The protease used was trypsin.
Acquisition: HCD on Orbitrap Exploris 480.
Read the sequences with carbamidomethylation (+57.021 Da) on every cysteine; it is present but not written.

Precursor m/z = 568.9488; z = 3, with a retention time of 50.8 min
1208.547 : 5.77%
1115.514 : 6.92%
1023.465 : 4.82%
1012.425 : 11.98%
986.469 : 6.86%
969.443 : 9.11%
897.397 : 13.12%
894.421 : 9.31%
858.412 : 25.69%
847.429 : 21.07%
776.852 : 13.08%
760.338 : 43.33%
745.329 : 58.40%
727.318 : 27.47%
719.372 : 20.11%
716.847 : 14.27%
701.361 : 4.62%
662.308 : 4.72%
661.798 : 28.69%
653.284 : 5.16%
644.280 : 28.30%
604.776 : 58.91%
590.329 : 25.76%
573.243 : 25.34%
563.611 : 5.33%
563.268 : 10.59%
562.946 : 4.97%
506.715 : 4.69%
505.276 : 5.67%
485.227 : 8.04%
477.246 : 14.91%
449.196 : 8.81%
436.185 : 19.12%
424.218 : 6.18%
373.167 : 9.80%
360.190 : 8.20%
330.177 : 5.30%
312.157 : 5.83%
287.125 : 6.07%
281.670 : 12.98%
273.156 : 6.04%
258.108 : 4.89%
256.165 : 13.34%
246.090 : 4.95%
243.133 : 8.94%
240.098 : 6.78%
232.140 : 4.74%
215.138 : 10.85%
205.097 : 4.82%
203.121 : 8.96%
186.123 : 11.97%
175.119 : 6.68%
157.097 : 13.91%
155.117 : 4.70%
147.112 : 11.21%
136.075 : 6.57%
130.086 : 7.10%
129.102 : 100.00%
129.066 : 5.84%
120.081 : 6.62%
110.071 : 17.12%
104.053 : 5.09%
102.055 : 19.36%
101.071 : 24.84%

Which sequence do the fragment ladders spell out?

The precursor ion at m/z 568.9488 carries charge 3+, so its neutral mass is 1703.825 Da.

From the C-terminus, the y series, with water plus one proton (19.018) as its origin:
y1 147.112: +128.094 = K
y3 436.185: +289.073 = a gap that could be C(+57.02) + E
y4 573.243: +137.058 = H
y5 644.280: +71.037 = A
y6 745.329: +101.049 = T
y7 858.412: +113.083 = L/I
y8 986.469: +128.057 = Q
y9 1115.514: +129.045 = E
Subtract the last y ion from the whole peptide (MH+): 589.32 = a gap (residues unknown)

Beginning at a proton (1.007), read the b ions from the N-terminus:
b(n) 273.156: +272.149 = a gap (residues unknown)
b(n) 330.177: +57.021 = G
b(n) 477.246: +147.069 = F
b(n) 590.329: +113.083 = L/I
b(n) 719.372: +129.043 = E
b(n) 847.429: +128.057 = Q

From these steps alone: [gap 272.149]GFLEQLTAH[gap 289.073]K. L = Leu or Ile.

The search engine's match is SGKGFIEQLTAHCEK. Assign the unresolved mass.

- SGK: calculated 272.148, observed 272.149
- C(+57.02)E: calculated 289.073, observed 289.073
Peptide mass: 1703.830 Da (calculated).

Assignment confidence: firm, 99%
Ions assigned:
imm(Q)	101.071
imm(E)	102.055
imm(H)	110.071
imm(F)	120.081
y1-H2O	129.102
y1-NH3	130.086
y1	147.112
int(GK)	186.123
int(GF)	205.097
int(LT)	215.138
int(EQ-H2O)	240.098
int(IE)	243.133
int(EQ)	258.108
b3	273.156
y4 2+	287.125
b4	330.177
b7 2+	360.190
y6 2+	373.167
b8 2+	424.218
y3	436.185
b5	477.246
y8-NH3 2+	485.227
precursor-H2O 3+	562.946
precursor-NH3 3+	563.268
y4	573.243
b6	590.329
y5	644.280
b7-H2O	701.361
y12 2+	716.847
b7	719.372
y6-H2O	727.318
y6	745.329
b8	847.429
y7	858.412
y8-NH3	969.443
y8	986.469
y9	1115.514